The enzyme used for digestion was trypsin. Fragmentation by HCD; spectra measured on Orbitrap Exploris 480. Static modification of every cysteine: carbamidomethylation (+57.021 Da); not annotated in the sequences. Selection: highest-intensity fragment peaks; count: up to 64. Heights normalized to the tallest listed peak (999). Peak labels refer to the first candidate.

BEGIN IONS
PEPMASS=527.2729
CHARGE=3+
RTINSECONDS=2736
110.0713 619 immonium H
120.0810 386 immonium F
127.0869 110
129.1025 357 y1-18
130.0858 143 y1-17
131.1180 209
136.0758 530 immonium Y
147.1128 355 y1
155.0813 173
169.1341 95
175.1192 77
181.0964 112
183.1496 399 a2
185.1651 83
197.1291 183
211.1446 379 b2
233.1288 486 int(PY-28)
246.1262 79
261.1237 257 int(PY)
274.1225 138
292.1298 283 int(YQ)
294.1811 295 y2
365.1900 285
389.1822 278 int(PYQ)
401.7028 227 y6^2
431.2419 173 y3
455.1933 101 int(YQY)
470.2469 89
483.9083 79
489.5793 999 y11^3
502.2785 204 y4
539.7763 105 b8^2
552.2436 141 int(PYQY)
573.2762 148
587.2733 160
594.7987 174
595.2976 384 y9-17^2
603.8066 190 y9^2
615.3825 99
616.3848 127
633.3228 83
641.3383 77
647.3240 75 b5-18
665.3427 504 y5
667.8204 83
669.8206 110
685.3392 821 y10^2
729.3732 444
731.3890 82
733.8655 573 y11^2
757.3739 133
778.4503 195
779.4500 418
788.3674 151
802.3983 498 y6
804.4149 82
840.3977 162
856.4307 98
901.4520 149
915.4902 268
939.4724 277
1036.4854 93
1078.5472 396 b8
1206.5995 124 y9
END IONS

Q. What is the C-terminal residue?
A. Lysine [K].

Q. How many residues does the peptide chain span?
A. 12 amino acid residues.

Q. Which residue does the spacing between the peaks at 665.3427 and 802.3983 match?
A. With a residue mass of 137.0589, histidine (H) matches the gap of 137.0556.

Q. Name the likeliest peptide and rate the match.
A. LPYQYLHYAHFK
Est. probability: 99%